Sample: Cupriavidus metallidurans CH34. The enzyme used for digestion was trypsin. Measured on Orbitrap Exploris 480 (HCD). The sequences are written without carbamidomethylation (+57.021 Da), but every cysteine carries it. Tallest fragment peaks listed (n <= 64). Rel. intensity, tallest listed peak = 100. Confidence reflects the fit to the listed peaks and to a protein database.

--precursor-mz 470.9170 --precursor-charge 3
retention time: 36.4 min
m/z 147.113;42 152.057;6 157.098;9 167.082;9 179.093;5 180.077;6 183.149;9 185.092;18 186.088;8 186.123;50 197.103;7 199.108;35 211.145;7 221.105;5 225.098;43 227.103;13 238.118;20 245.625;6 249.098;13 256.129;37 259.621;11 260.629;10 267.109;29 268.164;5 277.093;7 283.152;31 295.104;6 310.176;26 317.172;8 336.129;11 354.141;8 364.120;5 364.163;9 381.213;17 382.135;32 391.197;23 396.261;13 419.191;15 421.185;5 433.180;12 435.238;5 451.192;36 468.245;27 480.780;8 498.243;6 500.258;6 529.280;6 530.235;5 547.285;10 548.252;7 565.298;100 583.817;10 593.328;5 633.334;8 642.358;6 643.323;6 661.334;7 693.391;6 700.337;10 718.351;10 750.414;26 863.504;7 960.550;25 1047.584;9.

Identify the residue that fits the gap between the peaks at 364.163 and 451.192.
Gap of 87.029 observed, consistent with residue mass 87.032 for serine (S).

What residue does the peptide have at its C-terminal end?
K (lysine).

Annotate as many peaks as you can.
147.113 y(1), 157.098 internal SP-CO, 167.082 internal SP-H2O, 183.149 internal PL-CO, 185.092 internal SP, 186.123 internal GK, 197.103 internal HS-CO, 199.108 a(2), 211.145 internal PL, 225.098 internal HS, 227.103 b(2), 238.118 internal PSA-H2O, 249.098 internal EH-H2O, 256.129 internal PSA, 267.109 internal EH, 268.164 internal PLG, 283.152 y(5)²⁺, 310.176 y(2), 336.129 internal EHS-H2O, 354.141 internal EHS, 364.163 b(3), 381.213 y(3), 396.261 internal PLGK, 419.191 internal PSAY, 433.180 b(4)-H2O, 435.238 internal HSPL, 451.192 b(4), 468.245 y(4), 480.780 y(9)²⁺, 530.235 b(5)-H2O, 547.285 y(5)-H2O, 548.252 b(5), 565.298 y(5), 583.817 y(11)-H2O²⁺, 633.334 a(6), 643.323 b(6)-H2O, 661.334 b(6), 693.391 y(6), 700.337 b(7)-H2O, 718.351 b(7), 750.414 y(7), 863.504 y(8), 960.550 y(9), 1047.584 y(10)

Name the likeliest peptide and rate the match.
PEHSPLGKPSAYK (confidence 99%)

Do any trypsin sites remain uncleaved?
Count: 0.

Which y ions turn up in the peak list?
y1, y2, y3, y4, y5, y6, y7, y8, y9 and y10.

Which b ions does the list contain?
b2, b3, b4, b5, b6 and b7.